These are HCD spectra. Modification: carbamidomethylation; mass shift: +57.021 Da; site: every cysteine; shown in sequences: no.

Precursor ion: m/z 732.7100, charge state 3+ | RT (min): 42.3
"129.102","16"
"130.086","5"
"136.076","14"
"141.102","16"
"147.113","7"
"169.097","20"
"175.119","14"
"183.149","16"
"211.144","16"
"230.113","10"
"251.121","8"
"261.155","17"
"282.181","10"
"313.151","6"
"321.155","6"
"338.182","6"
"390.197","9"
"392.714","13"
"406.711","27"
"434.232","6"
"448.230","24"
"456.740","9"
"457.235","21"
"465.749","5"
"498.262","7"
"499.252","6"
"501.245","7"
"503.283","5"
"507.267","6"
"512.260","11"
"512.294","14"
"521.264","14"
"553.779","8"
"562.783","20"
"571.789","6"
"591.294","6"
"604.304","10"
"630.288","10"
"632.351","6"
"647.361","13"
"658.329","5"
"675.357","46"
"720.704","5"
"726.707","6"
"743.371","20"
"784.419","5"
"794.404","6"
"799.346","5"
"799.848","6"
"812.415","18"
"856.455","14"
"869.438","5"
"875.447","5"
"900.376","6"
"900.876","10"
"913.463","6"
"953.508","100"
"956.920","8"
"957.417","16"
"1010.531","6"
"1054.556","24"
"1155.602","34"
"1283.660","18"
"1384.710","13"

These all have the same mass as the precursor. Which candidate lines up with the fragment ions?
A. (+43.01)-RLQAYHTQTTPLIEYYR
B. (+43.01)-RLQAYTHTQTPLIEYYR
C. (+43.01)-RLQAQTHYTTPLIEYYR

A
b and y ion matches: 19 for A, 14 for B and 12 for C.

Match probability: 0.99
Fragment assignments: y_1 (175.119) | y_2 (338.182) | y_3 (501.245) | y_4 (630.288) | y_5 (743.371) | y_6 (856.455) | y_7 (953.508) | y_8 (1054.556) | y_9 (1155.602) | y_10 (1283.660) | y_11 (1384.710) | b_4 (512.294) | b_5 (675.357) | b_6 (812.415) | b_6^2 (406.711) | b_7 (913.463) | b_7^2 (457.235) | b_8^2 (521.264) | b_9^2 (571.789) | y_2-17 (321.155) | y_14-18^2 (869.438) | b_5-17 (658.329) | b_6-18 (794.404) | b_7-18^2 (448.230) | b_8-18^2 (512.260) | b_9-18^2 (562.783) | a_5 (647.361) | a_6 (784.419) | precursor-18^3 (726.707) | internal PL-28 (183.149) | internal PL (211.144) | internal TQ (230.113) | imm. Y (136.076)